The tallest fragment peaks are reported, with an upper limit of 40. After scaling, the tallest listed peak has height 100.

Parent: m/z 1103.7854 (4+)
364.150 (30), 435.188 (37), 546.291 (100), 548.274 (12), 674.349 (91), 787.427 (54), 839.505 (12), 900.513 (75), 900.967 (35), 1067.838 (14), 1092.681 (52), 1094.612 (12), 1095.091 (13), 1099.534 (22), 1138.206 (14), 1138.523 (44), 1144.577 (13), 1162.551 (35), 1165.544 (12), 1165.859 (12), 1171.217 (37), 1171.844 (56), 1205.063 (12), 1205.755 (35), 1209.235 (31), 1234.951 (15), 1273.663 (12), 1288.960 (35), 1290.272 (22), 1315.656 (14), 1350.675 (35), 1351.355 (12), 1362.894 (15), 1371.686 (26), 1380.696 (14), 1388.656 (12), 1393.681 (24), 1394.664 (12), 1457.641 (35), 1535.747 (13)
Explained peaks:
  546.291 y6
  674.349 y8
  787.427 y9
  900.513 y10
  1273.663 y13
  1144.577 y21++
  1315.656 y24++
  364.150 b3
  435.188 b4
  548.274 b5
  1457.641 b12
  1138.206 b28+++
  1171.217 b29+++
Putative peptide: AYEALYNFSHFNPVQTQIFHTLYHTDC[+57.0215]NVLLGAPTGSGK isolated at M+1
Assignment confidence: moderate, 80%
Lower-ranked matches: AYEALYNFSHFNPVQ[+0.9840]TQIFHTLYHTDC[+57.0215]NVLLGAPTGSGK, very weak, 5%
Neutral mass: 4411.112 Da (M+1 peak)

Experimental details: Taxonomy: Homo sapiens. Fragmentation used: HCD.